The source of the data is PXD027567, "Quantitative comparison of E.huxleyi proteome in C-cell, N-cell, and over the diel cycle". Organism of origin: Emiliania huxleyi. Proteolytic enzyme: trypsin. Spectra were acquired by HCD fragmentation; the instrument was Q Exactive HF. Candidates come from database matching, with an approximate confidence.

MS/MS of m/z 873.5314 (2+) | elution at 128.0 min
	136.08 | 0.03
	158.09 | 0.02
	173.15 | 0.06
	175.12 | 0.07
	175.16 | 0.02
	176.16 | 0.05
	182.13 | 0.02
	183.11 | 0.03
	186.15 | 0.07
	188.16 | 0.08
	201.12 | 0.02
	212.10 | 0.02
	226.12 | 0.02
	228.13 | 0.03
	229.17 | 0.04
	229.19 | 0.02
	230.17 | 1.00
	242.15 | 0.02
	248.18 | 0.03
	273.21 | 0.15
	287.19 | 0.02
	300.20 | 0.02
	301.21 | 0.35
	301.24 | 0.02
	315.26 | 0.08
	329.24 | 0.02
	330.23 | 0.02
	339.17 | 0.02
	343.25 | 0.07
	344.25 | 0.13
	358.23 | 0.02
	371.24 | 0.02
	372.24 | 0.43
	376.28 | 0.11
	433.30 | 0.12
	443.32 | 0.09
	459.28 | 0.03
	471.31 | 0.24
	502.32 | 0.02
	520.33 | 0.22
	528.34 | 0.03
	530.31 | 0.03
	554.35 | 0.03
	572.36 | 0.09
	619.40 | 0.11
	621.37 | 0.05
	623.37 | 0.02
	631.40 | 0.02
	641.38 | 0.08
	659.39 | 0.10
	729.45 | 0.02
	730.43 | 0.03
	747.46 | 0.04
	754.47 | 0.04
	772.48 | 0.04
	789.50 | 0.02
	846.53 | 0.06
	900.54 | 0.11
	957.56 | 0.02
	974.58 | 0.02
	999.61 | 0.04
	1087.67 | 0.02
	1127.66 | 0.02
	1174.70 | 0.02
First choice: [+229.1629]-AAVTSLQVQVSGK[+229.1629], 99%
Formula: C71[13C]8H138N18[15N]2O23
Monoisotopic mass: 1745.0453 Da
Matched intensity: 79%
Backbone bonds with an ion: 12 of 12
Observed mass: 1745.048 Da
Annotation: 230.17 -> intact tag | 372.24 -> b2 | 301.21 -> b1 | 471.31 -> b3 | 520.33 -> y3 | 273.21 -> a1 | 344.25 -> a2 | 433.30 -> y2 | 619.40 -> y4 | 376.28 -> y1 | 900.54 -> b7 | 659.39 -> b5 | 572.36 -> b4 | 443.32 -> a3 | 641.38 -> b5-H2O | 846.53 -> y6 | 999.61 -> b8 | 747.46 -> y5 | 754.47 -> b6-H2O | 772.48 -> b6 | 730.43 -> y5-NH3 | 183.11 -> internal-VT-H2O | 228.13 -> internal-QV | 554.35 -> b4-H2O | 1127.66 -> b9 | 242.15 -> internal-LQ | 974.58 -> y7 | 729.45 -> y5-H2O | 957.56 -> y7-NH3 | 1087.67 -> y8 | 502.32 -> y3-H2O | 1174.70 -> y9 | 201.12 -> internal-VT | 631.40 -> a5